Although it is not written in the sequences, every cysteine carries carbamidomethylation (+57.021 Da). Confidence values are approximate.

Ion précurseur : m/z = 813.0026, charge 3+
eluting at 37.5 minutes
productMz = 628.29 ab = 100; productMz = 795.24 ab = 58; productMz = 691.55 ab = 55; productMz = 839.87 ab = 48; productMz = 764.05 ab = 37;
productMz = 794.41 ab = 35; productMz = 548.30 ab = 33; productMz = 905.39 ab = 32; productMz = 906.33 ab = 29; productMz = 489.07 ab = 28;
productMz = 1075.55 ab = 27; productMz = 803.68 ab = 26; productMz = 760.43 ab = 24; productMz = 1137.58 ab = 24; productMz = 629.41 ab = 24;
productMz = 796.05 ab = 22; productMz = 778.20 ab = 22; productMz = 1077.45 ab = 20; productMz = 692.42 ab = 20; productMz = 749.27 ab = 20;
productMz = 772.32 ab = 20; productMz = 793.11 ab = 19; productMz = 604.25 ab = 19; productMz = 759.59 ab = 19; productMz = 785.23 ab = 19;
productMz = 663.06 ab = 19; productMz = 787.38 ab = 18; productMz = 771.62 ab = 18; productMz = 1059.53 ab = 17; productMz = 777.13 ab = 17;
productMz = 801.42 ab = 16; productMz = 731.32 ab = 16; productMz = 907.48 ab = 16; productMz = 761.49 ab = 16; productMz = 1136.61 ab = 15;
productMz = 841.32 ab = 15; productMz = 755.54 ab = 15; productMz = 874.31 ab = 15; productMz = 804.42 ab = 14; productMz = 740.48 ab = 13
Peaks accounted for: y7 628.29; y7 isotope 629.41; y8 759.59; b14^2+ 839.87; b7 841.32; y9 874.31; b15^2+ 905.39; b9 1075.55
Top candidate: QQQQAQEAYDEDEDMPGGGGQR (0.60)

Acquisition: Digestion was done with trypsin. Fragmented using CID. MS2 resolution: low (0.5 m/z tolerance).